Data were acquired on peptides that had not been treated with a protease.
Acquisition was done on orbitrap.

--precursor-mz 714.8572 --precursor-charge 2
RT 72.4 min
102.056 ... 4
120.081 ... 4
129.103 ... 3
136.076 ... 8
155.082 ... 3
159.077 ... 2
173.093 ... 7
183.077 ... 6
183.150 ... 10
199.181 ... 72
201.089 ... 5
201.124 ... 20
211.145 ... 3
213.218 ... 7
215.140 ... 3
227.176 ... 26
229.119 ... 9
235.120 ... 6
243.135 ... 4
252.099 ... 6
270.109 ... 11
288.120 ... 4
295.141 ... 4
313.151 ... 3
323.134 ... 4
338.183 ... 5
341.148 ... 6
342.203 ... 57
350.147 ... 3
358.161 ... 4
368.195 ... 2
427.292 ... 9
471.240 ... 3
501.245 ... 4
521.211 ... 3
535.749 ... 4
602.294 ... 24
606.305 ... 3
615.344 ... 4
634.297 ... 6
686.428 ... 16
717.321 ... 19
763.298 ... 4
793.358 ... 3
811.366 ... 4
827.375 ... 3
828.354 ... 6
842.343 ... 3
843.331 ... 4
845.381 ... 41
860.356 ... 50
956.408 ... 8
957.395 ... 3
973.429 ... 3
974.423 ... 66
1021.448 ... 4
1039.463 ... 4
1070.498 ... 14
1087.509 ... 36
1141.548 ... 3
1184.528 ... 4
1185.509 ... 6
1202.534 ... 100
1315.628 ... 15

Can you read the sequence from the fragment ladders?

The 2+ precursor ion, m/z 714.8572, has neutral mass 1427.700 Da.

y series read C-terminus first; origin at water plus a proton (19.018):
y2 338.183: +319.165 = a gap that may be R + Y (this step gives no order)
y3 501.245: +163.062 = Y
y4 602.294: +101.049 = T
y5 717.321: +115.027 = D
y6 845.381: +128.060 = Q
y7 974.423: +129.042 = E
y8 1087.509: +113.086 = L/I
y9 1202.534: +115.025 = D
y10 1315.628: +113.094 = L/I
Between the last y ion and the whole peptide (MH+): 113.08 = L/I

b series from the N-terminal end, starting value H+ (1.007):
b2 227.176: +226.169 = tentatively L/I + L/I
b3 342.203: +115.027 = D

That gives LLDLEQDTY{319.165}; these steps do not settle the rest. Each L may be isoleucine.

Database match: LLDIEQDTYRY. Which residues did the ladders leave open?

The gap of 319.165 is RY, calculated 319.164.
Total: 1427.693 Da calculated, 1427.700 Da from the precursor.

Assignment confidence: 0.99
Peaks accounted for: y9+ at 1202.534, a2+ at 199.181, y7+ at 974.423, b3+ at 342.203, y6+ at 845.381, y8+ at 1087.509, b2+ at 227.176, y4+ at 602.294, internal-LD-CO at 201.124, y5+ at 717.321, y10+ at 1315.628, internal-LD at 229.119, Imm-Y at 136.076, y7-H2O+ at 956.408, y6-NH3+ at 828.354, y9-NH3+ at 1185.509, y2+ at 338.183, y8-NH3++ at 535.749, internal-IE at 243.135, y9-H2O+ at 1184.528, internal-DIE at 358.161, y3+ at 501.245, Imm-E at 102.056, y6-H2O+ at 827.375, y7-NH3+ at 957.395, internal-IE-CO at 215.140